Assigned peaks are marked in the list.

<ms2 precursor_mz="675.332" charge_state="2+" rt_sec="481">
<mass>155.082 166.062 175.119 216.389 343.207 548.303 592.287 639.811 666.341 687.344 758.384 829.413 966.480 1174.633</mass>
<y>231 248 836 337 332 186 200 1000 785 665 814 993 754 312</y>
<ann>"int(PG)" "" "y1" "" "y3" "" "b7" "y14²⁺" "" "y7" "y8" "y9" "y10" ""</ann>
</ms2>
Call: APGSAHAAGTGEPAR (0.99)
Modified residues: none
Formula: C55H88N20O20
Calculated mass: 1348.6484 Da
Explained intensity: 76%
Protein: N-acetyltransferase (FRAAL6783, Q0RAY4)
Protein positions: 205-219
Organism: Frankia alni

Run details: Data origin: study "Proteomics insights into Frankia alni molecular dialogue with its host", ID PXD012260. The analysed material came from Frankia alni ACN14a. Recorded for this sample: strain: ACN14a. The protein sample was treated with trypsin for digestion. Source instrument: Q Exactive.